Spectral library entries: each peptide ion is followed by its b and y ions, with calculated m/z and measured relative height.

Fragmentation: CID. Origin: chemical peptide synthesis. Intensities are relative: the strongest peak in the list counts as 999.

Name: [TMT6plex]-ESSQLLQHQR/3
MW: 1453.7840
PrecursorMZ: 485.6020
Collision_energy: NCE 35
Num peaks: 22
175.119 173 y(1)
220.622 133 y(3)^2+
284.651 40 y(4)^2+
303.178 266 y(2)
341.193 160 y(5)^2+
359.213 67 b(1)
397.735 213 y(6)^2+
440.236 773 y(3)
446.245 173 b(2)
461.764 67 y(7)^2+
505.281 67 y(8)^2+
533.277 226 b(3)
548.797 53 y(9)^2+
568.295 999 y(4)
576.814 160 b(8)^2+
640.843 186 b(9)^2+
661.335 813 b(4)
681.379 493 y(5)
774.419 639 b(5)
794.463 133 y(6)
887.504 146 b(6)
1015.562 93 b(7)

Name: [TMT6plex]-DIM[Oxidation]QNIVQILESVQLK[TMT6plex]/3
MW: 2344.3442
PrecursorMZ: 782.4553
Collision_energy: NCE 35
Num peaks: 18
376.276 999 y(1)
458.281 24 b(2)
489.360 714 y(2)
617.418 833 y(3)
643.898 48 y(9)^2+
716.487 167 y(4)
733.375 24 b(4)
749.974 48 y(11)^2+
803.519 167 y(5)
806.995 309 y(12)^2+
847.418 24 b(5)
932.561 119 y(6)
960.502 95 b(6)
1045.646 48 y(7)
1059.571 143 b(7)
1187.629 95 b(8)
1300.713 95 b(9)
1413.797 24 b(10)

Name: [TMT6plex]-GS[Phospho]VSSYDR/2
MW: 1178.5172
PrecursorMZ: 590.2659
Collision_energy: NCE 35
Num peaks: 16
175.119 220 y(1)
287.192 50 b(1)
290.146 40 y(2)
363.674 20 y(6)^2+
447.174 30 y(7)^2+
453.209 140 y(3)
454.190 190 b(2)
540.241 999 y(4)
553.258 80 b(3)
627.273 270 y(5)
640.290 50 b(4)
726.342 609 y(6)
727.323 230 b(5)
890.386 40 b(6)
893.340 20 y(7)
1005.413 340 b(7)